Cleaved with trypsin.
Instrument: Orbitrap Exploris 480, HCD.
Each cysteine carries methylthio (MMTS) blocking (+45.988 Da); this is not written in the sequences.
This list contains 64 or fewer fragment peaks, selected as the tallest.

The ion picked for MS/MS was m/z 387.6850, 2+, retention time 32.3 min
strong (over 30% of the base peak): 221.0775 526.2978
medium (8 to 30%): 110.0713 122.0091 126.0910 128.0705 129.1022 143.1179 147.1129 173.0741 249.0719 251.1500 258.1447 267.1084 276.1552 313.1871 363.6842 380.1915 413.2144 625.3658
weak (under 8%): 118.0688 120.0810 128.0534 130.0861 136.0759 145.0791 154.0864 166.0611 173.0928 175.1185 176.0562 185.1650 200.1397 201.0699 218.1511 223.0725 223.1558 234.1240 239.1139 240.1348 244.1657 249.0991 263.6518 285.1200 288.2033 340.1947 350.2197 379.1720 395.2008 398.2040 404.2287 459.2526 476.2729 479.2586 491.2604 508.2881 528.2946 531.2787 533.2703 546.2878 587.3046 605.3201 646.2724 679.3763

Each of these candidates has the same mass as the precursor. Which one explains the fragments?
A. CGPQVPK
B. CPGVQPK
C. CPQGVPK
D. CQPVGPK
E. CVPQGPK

E, i.e. CVPQGPK. Number of matched b and y ions: 4 for A, 4 for B, 4 for C, 4 for D and 7 for E.

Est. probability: 85%
Marked peaks: 122.0091 [a1], 129.1022 [y1-H2O], 130.0861 [y1-NH3], 147.1129 [y1], 221.0775 [a2], 244.1657 [y2], 249.0719 [b2], 263.6518 [y5^2], 313.1871 [y6^2], 379.1720 [parent-NH3^2], 380.1915 [int PQGP], 526.2978 [y5], 625.3658 [y6]